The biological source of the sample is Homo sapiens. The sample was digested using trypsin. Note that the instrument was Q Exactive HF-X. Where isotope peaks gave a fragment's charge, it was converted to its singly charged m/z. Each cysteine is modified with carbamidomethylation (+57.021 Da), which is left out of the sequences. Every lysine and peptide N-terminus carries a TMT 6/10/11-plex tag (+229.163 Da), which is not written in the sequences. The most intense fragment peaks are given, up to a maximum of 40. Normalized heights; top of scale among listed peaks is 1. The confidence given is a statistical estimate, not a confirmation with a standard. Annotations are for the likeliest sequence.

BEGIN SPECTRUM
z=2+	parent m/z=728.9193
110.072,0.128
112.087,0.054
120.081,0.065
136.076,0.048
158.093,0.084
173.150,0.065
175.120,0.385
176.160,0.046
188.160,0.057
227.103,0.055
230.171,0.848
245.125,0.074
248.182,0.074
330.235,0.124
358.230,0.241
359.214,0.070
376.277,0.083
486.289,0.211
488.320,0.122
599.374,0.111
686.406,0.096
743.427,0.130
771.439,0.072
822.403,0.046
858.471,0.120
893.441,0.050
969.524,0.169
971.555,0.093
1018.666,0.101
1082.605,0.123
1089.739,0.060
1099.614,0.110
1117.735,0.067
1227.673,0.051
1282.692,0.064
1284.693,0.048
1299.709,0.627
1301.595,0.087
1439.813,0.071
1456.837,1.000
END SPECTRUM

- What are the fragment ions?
  y1 +R at 175.120; y4 +LLS at 488.320; y7 +GPE at 771.439; y8 +S at 858.471; y9 +I at 971.555; y10 +Q at 1099.614; b1 +Q at 358.230; b2 +Q at 486.289; b3 +I at 599.374; b4 +S at 686.406; b5 +G at 743.427; b7 +PE at 969.524; b8 +L at 1082.605; y1-NH3 at 158.093; y2-NH3 at 245.125; a1 at 330.235; p at 1456.837; Imm-R-NH3 at 112.087; intact tag at 230.171

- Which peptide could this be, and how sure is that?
  QQISGPELLSR
Probability: 0.99

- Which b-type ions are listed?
  b1, b2, b3, b4, b5, b7 and b8.